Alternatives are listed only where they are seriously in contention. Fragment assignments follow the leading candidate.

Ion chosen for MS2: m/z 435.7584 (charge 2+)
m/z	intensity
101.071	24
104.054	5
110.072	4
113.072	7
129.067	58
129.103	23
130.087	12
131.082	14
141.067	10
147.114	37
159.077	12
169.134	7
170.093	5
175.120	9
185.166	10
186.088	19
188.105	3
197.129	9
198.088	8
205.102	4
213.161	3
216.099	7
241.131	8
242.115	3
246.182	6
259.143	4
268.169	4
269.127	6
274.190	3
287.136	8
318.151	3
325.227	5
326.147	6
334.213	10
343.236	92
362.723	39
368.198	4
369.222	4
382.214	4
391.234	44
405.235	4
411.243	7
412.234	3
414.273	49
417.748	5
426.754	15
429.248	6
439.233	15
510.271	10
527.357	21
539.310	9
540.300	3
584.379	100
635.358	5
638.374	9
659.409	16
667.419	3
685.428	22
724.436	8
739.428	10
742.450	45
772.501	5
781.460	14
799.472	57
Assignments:
147.114 y1
246.182 y2
343.236 y3
414.273 y4
527.357 y5
584.379 y6
685.428 y7
742.450 y8
799.472 y9
129.067 b2
186.088 b3
287.136 b4
129.103 y1-H2O
130.087 y1-NH3
325.227 y3-H2O
667.419 y7-H2O
334.213 y7-H2O^2
724.436 y8-H2O
362.723 y8-H2O^2
781.460 y9-H2O
391.234 y9-H2O^2
269.127 b4-H2O
326.147 b5-H2O
439.233 b6-H2O
510.271 b7-H2O
101.071 a2
259.143 a4
426.754 precursor-H2O^2
131.082 int. GT-CO
141.067 int. GT-H2O
159.077 int. GT
169.134 int. PV-CO
197.129 int. PV
198.088 int. GGT-H2O
216.099 int. GGT
268.169 int. APV
Interpretation: AGGTGLAPVK
Assignment confidence: very high, 99%
Other contenders: none close
Modifications: none
Molecular formula: C38H67N11O12
Calculated mass: 869.4971 Da
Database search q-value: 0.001
Taxon: Acididesulfobacillus acetoxydans
Precursor neutral mass: 869.502 Da
Specificity: one end was not made by the enzyme

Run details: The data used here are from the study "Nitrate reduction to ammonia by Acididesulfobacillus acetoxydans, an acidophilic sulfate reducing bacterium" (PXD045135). Sample source (organism): Acididesulfobacillus acetoxydans. Experimental condition: strain: DSM 29876; material: cells; medium: anoxic basal medium with glycerol and yeast extract; time: mid-exponential phase; treatment: nitrate as electron acceptor (20 mM nitrate). Protease: trypsin. The spectra come from Orbitrap Exploris 480, and fragmentation was by HCD.